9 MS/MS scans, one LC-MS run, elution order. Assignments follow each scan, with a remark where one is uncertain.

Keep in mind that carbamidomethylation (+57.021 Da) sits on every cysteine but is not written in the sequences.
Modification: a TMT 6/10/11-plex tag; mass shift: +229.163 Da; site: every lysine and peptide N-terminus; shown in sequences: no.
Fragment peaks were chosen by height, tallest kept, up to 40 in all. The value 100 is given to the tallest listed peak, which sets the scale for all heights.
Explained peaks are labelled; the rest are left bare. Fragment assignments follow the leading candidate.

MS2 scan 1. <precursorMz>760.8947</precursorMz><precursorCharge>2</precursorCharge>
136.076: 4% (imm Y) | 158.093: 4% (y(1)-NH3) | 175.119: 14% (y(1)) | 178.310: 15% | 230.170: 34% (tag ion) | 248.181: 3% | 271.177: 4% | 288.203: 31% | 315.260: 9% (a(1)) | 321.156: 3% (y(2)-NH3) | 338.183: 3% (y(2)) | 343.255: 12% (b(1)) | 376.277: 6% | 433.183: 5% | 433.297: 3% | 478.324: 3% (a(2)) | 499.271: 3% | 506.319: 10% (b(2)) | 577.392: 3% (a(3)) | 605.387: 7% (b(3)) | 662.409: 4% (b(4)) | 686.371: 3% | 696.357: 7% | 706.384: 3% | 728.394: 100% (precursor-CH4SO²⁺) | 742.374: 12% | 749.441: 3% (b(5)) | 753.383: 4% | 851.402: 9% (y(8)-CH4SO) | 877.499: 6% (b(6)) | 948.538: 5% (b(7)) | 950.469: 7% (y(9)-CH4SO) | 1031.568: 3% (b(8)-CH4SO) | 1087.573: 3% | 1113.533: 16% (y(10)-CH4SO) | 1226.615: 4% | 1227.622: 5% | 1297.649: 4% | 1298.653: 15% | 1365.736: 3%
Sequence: LYVGSQAM(+15.99)SYR selected as M+1
Probability correct: 0.99
PTMs: oxidation on M8
Chemical formula: C64[13C]4H107N16[15N]O20S
Matched intensity: 66%
Residues whose order the peaks leave open: M8-S9

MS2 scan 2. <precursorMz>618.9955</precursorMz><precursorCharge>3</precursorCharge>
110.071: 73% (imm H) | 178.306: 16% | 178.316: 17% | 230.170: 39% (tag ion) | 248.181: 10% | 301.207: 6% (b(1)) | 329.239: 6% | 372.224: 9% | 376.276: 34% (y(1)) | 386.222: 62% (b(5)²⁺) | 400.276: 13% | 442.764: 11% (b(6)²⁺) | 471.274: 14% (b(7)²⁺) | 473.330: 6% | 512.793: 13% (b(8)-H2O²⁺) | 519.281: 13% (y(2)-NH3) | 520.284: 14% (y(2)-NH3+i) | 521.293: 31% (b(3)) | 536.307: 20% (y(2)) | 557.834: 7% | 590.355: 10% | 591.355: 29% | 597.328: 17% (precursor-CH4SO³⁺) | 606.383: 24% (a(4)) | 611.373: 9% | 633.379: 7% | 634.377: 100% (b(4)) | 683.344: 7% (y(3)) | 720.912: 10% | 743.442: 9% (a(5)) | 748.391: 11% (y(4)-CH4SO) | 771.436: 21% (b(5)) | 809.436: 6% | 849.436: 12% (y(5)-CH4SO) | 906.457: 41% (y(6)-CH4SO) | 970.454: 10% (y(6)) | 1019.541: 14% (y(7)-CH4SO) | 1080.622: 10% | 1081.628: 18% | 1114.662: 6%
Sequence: AYGIHLGTEM(+15.99)CK selected as M+1
Probability correct: 0.99
PTMs: oxidation on M10
Chemical formula: C75[13C]8H134N18[15N]2O23S2
Matched intensity: 76%
Residues whose order the peaks leave open: Y2-G3, T8-E9

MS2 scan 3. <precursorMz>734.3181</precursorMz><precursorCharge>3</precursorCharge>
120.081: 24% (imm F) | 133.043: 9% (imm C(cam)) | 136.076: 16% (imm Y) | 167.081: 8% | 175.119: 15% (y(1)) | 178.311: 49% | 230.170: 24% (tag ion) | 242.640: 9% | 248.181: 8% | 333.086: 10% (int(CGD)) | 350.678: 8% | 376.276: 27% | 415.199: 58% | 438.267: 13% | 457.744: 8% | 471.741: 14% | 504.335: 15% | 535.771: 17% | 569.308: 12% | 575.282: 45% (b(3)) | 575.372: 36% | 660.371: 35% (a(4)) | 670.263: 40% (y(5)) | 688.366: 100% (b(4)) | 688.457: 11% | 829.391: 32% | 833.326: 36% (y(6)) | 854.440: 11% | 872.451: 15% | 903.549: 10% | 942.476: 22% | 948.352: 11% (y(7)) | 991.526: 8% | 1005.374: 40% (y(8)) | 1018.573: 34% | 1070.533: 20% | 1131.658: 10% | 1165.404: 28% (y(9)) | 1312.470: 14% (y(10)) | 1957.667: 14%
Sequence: QCGLPTFCGDYGYCDR selected as M+3
Probability correct: 0.99
PTMs: only the fixed ones
Chemical formula: C90[13C]4H137N24[15N]O30S3
Matched intensity: 49%
Residues whose order the peaks leave open: Q1-G3, P5-T6, G12-D15

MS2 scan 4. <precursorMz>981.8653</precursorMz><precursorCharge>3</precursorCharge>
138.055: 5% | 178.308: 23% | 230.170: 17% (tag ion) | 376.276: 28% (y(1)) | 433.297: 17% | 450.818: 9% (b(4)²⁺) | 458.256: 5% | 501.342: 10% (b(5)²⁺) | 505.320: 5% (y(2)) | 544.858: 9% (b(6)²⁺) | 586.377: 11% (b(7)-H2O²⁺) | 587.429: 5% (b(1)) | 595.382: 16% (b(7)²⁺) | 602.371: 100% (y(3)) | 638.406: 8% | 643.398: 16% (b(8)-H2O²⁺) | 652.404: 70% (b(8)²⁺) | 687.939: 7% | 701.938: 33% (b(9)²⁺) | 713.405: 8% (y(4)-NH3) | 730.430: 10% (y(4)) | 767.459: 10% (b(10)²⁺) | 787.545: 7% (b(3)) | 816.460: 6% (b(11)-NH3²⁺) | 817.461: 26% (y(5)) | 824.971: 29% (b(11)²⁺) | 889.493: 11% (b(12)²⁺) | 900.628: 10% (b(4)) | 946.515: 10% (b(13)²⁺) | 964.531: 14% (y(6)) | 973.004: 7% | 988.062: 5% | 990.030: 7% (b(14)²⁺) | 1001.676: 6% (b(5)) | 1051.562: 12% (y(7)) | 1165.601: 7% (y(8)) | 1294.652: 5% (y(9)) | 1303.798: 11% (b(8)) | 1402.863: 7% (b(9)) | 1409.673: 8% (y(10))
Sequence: KTVLTSTNVMDENSFSQPEK selected as M+1
Probability correct: 0.99
PTMs: only the fixed ones
Chemical formula: C119[13C]12H215N28[15N]3O42S
Matched intensity: 87%
Residues whose order the peaks leave open: T2-V3

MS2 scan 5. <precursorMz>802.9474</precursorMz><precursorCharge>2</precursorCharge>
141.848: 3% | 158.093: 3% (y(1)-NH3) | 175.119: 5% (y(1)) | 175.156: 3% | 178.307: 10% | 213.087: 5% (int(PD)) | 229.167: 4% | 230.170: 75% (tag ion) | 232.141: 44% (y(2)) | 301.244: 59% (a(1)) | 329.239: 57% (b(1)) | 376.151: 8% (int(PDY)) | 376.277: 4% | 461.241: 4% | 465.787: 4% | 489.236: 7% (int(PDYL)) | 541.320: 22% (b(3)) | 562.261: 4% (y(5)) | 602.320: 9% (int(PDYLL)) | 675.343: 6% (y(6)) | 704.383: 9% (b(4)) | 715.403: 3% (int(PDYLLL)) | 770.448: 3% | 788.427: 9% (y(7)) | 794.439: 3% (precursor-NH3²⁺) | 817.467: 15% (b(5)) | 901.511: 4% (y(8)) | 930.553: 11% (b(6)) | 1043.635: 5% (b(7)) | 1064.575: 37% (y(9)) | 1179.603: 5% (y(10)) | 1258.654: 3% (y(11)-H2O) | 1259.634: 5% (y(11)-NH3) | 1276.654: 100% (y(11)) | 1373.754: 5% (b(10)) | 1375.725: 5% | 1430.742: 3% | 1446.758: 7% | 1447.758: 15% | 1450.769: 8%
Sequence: VPDYLLLTNN(+0.98)GR
Probability correct: 0.99
PTMs: deamidation on N10
Chemical formula: C69[13C]4H118N17[15N]O22
Matched intensity: 88%
Residues whose order the peaks leave open: T8-N10

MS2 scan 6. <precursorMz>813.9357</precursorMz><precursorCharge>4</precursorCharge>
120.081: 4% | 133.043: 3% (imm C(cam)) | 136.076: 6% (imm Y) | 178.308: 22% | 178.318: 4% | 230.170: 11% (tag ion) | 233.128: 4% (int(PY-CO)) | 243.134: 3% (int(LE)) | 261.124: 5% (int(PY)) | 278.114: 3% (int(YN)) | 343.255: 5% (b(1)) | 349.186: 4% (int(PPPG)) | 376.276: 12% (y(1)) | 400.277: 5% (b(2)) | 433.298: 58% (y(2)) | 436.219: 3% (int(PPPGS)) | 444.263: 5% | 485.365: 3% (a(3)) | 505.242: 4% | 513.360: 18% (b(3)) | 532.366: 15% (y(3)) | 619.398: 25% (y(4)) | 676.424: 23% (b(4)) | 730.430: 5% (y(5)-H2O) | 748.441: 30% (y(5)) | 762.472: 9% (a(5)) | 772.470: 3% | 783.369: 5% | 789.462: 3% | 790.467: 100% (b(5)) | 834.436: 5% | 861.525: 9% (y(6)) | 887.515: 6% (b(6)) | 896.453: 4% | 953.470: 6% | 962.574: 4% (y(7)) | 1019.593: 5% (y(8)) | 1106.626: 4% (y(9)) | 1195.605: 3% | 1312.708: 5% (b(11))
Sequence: LGLYNPPPGSSPYLGLECSGTIESVGK selected as M+2
Probability correct: 0.99
PTMs: only the fixed ones
Chemical formula: C140[13C]8H234N32[15N]2O45S
Matched intensity: 85%
Residues whose order the peaks leave open: P7-S11, P12-C18

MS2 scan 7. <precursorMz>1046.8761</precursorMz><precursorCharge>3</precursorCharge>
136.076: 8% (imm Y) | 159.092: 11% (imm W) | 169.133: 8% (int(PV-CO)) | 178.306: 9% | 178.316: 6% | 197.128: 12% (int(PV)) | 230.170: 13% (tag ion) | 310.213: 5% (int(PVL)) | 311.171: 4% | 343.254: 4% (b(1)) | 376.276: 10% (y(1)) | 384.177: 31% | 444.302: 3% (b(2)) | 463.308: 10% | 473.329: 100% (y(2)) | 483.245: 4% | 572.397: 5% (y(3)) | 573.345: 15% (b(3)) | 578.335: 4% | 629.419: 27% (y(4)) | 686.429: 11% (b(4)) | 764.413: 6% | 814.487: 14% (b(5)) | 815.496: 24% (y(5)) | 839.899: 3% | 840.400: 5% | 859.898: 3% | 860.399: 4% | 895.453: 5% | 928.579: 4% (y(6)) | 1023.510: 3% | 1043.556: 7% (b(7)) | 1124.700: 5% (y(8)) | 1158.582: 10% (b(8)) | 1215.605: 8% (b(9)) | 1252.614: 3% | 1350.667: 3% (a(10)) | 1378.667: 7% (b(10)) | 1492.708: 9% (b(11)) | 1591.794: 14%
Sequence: ITEIQNDDGYNWGYN(+0.98)PVLWGVPK selected as M+1
Probability correct: 0.60
Close rivals: ITEIQNDDGYNWGYNPVLWGVPK selected as M+2 (prob. 0.30)
The extra dalton could be deamidation or an isotope peak.

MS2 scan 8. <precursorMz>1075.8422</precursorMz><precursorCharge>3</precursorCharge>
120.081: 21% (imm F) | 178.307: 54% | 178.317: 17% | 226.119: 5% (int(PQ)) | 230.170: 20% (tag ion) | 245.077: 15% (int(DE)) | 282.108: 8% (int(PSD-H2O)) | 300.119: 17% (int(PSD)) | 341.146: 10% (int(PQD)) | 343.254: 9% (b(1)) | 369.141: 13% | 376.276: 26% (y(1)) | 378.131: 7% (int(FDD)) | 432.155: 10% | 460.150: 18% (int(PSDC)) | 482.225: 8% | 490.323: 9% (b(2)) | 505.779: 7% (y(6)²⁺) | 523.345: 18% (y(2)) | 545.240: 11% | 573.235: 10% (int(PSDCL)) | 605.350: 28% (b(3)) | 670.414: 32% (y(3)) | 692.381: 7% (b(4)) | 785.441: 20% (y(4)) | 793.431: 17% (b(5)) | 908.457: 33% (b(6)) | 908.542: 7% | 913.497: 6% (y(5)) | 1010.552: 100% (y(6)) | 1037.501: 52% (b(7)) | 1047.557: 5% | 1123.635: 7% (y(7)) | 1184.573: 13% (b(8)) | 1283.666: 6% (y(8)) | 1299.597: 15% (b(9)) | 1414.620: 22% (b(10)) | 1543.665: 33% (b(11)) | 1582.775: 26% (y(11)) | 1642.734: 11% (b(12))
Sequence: IFDSTDEFDDEVPSDCLPQDFFK selected as M+1
Probability correct: 0.99
PTMs: only the fixed ones
Chemical formula: C139[13C]8H212N28[15N]2O49S
Matched intensity: 83%
Residues whose order the peaks leave open: P13-D15

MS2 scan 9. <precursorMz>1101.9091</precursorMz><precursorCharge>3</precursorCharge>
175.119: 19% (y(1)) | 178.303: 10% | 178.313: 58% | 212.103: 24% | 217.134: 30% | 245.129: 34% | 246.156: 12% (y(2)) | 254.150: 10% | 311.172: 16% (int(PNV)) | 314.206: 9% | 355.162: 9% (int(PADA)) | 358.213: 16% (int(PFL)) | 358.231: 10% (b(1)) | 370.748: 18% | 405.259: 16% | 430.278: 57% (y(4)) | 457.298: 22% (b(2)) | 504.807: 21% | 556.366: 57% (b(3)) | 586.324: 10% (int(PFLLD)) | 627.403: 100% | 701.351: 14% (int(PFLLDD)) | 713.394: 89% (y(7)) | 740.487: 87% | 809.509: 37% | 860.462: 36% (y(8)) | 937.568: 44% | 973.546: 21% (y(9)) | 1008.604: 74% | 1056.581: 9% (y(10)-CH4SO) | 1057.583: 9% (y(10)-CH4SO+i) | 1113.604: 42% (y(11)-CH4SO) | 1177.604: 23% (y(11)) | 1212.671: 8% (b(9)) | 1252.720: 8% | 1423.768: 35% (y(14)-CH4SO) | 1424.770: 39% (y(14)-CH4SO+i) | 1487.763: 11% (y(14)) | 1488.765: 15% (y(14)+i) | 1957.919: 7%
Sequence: QVVSLCQAPFLLDDPNVGM(+15.99)IFPADAIAR selected as M+1
Probability correct: 0.70
Close rivals: QVVSLCQAPFLLDDPN(+0.98)VGM(+15.99)IFPADAIAR (prob. 0.15)
The extra dalton could be deamidation or an isotope peak.

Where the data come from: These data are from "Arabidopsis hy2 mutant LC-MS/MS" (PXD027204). Origin (species): Arabidopsis thaliana. Recorded for this sample: strain: Col-4; material: seedlings; genotype: wild type; medium: half-strength Murashige and Skoog, 1% sucrose, agar; fraction: 5. The sample was digested using trypsin. Measured on Orbitrap Fusion Lumos (HCD).